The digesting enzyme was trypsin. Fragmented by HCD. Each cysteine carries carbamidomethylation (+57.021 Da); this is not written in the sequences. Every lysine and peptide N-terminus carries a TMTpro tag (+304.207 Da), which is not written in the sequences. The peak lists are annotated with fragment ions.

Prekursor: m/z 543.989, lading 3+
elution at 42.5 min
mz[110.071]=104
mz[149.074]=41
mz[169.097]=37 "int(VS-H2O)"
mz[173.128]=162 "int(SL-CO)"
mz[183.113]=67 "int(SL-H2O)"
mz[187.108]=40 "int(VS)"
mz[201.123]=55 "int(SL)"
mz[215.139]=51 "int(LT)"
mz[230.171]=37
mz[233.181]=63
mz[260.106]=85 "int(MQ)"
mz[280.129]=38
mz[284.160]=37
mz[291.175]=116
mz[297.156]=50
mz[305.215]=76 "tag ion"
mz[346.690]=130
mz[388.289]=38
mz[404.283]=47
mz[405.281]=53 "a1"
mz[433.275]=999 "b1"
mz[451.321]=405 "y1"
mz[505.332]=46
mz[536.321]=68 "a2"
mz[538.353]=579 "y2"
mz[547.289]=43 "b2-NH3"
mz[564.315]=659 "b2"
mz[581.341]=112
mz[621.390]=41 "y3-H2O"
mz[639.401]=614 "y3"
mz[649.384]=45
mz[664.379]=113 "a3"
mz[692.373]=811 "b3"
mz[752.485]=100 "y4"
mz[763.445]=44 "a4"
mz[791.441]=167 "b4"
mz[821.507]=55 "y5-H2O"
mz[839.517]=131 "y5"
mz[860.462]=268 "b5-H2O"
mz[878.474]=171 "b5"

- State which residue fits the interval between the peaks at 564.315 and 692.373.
  Gap 128.058: glutamine (Q), residue mass 128.059.

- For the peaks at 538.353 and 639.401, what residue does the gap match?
  The gap equals 101.048 and corresponds to threonine (T), which has a residue mass of 101.048.

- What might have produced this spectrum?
  QMQVSLTSK, near certain

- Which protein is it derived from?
  Proteinase-activated receptor 2 (F2RL1, P55085), residues 369 to 377.

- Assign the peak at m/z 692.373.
  Identity of m/z 692.373: b3 - the first 3 residues (QMQ), charge 1+.